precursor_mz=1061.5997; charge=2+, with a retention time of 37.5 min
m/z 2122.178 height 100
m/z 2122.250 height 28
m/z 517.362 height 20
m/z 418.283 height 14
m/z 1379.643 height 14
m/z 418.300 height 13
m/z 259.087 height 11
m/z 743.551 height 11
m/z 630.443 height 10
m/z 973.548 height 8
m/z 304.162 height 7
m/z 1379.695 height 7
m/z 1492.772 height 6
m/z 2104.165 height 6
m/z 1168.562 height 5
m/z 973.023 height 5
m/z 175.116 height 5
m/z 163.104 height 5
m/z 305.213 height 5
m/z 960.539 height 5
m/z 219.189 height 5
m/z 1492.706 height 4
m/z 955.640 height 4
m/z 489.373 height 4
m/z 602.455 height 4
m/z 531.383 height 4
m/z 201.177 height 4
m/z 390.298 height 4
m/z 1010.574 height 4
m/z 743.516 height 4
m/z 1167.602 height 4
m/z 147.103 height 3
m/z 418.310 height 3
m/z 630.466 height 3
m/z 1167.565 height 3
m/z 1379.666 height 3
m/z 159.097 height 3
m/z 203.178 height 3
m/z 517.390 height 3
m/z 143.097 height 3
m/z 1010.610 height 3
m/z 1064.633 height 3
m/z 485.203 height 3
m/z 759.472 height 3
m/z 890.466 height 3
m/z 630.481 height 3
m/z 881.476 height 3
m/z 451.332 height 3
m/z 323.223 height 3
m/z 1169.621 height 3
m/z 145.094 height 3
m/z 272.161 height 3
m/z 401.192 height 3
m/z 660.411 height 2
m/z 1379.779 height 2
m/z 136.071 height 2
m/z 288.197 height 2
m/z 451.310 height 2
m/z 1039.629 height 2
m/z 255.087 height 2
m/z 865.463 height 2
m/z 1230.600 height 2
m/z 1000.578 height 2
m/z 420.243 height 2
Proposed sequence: [+304.2054]-LVIIPDHYIFTSDER
Match probability: 99%
Molecular formula: C91[13C]7H152N23[15N]O28; Explained intensity: 22%; Residues the ladder does not order: P5-D6, H7-D13
Interpreted peaks:
175.12,y1
304.16,y2
305.21,cleaved tag
390.30,a1
418.30,b1
489.37,a2
517.36,b2
602.46,a3
630.44,b3
1167.57,y9
1379.64,y11
1492.71,y12

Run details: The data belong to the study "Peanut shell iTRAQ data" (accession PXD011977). The sample derives from Arachis hypogaea. The sample: run type: fraction series; material: shell; extract: high-pH reversed-phase peptide fraction; itraq channels: mixed treatment conditions. The digesting enzyme was trypsin. Instrument used: TripleTOF 5600.